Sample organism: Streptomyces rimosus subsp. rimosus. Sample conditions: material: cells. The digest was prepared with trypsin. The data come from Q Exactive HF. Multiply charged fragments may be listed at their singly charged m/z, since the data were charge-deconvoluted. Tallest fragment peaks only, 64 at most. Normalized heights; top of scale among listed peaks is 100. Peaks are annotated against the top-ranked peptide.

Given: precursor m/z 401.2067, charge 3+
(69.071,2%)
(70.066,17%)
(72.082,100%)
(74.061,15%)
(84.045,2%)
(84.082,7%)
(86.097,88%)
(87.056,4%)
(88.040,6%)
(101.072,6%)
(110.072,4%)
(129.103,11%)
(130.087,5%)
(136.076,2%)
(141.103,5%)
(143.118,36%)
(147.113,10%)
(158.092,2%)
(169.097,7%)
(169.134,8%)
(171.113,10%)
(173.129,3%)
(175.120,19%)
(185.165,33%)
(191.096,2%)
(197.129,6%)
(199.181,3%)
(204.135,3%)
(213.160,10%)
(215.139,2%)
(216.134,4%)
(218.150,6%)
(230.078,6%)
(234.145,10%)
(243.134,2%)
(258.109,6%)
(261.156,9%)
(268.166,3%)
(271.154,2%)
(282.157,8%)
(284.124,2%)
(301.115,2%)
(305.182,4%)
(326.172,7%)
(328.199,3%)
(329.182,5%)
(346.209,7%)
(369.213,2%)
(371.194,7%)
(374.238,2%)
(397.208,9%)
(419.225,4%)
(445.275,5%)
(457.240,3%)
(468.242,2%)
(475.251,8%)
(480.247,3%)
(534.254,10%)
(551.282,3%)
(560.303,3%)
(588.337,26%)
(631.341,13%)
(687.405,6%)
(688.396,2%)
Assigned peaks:
ion	m/z
y1	147.11
y1^2	74.06
y2	234.15
y3	305.18
y4	419.23
y5	534.25
b2	169.10
b3	268.17
b4	397.21
b5	468.24
y1-H2O	129.10
y1-NH3	130.09
y2-H2O	216.13
b6-H2O	551.28
a2	141.10
a4	369.21
int DNA	301.12
int PVE	326.17
imm P	70.07
imm V	72.08
imm E-H2O	84.05
imm K-NH3	84.08
imm N	87.06
imm D	88.04
Plausible peptides:
- APVEATVDNASK	99%
Molecular formula: C50H84N14O20
Calculated monoisotopic mass: 1200.5986 Da
Precursor error: -0.3 ppm
Protein match: Phosphate-binding protein (pstS1, A0ABY3Z5U7)
Stretches of unproven order: A1-P2, T6-V7